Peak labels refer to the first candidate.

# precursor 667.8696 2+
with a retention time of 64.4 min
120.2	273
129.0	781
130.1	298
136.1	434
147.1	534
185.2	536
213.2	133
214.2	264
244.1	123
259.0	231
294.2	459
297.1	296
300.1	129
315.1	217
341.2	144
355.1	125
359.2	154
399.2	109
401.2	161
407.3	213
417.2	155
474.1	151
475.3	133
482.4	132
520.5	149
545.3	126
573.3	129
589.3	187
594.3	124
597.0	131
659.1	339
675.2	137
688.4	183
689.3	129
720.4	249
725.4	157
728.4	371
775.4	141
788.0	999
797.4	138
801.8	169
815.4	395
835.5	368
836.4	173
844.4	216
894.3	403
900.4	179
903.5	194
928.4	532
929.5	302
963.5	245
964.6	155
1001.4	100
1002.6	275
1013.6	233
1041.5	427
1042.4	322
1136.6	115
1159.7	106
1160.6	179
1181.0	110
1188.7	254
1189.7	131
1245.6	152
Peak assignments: 147.1 = y1 +K, 294.2 = y2 +F, 407.3 = y3 +L, 520.5 = y4 +I, 401.2 = b3 +RED, 728.4 = b6 +IVD, 815.4 = b7 +S, 928.4 = b8 +I, 1041.5 = b9 +L, 1188.7 = b10 +F, 797.4 = b7-H2O, 129.0 = a1, 1013.6 = a9, 659.1 = parent-H2O^2, 120.2 = imm F, 929.5 = b8 iso1, 1042.4 = b9 iso1, 1189.7 = b10 iso1
Putative peptide: REDIVDSILFK
Reliability: 99%
Monoisotopic mass: 1333.7242 Da | Cleavages seen: 6 of 10 | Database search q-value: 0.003 | Residues the ladder does not order: R1-D3, I4-D6

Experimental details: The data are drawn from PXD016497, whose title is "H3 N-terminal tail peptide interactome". Sample species: Xenopus laevis. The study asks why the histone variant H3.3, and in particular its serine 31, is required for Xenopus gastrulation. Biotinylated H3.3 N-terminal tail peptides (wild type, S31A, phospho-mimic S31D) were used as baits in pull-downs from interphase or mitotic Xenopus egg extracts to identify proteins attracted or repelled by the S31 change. Recorded for this sample: material: egg extract; extract: biotinylated H3.3 N-terminal tail peptide pull-down, streptavidin beads. Digested with trypsin. Acquisition details: instrument Orbitrap Fusion, fragmentation HCD. MS2 resolution: low (0.5 m/z tolerance).